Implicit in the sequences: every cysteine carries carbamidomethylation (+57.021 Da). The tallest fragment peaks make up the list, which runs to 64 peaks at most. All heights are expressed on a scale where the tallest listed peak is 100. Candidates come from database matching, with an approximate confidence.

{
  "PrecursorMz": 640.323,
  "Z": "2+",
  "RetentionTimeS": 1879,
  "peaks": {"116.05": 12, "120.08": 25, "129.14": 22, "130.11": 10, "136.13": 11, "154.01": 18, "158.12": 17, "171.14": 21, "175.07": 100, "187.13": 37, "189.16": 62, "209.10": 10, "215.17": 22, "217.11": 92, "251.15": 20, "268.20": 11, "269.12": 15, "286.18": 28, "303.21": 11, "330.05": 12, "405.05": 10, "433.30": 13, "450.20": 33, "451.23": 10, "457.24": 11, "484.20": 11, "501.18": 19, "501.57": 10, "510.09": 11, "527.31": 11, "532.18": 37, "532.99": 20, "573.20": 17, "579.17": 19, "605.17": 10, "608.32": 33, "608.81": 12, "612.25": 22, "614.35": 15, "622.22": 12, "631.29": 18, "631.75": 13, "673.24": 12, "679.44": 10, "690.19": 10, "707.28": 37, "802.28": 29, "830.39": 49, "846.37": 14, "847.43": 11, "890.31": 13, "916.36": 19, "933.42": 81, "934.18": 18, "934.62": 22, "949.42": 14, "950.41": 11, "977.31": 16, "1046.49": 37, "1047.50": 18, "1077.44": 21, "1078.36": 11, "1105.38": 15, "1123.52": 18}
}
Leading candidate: SEISRQEFQR
Conf.: near certain, 99%
Share of listed intensity explained: 53%
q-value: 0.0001
Protein's organism: Escherichia coli
Measured neutral mass: 1278.631 Da
Order not shown by the fragments: S1-E2, S4-R5
Annotation:
120.08  imm F
175.07  y1
189.16  a2
217.11  b2
303.21  y2
330.05  b3
450.20  y3
451.23  y3 M+1
532.18  y8^2
573.20  b5
579.17  y4
631.29  prec-H2O^2
707.28  y5
830.39  b7
846.37  y6-NH3
933.42  y7-NH3
949.42  a8
950.41  y7
977.31  b8
1046.49  y8-NH3
1047.50  y8-NH3 M+1
1077.44  a9
1105.38  b9

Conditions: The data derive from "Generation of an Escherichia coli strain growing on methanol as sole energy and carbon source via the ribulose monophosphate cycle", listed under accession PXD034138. The sample was prepared from Escherichia coli. Conditions of this sample: material: cells. Digest: trypsin. MS/MS acquired on Orbitrap Fusion Lumos. Fragments were measured at unit resolution, so match them within 0.5 m/z.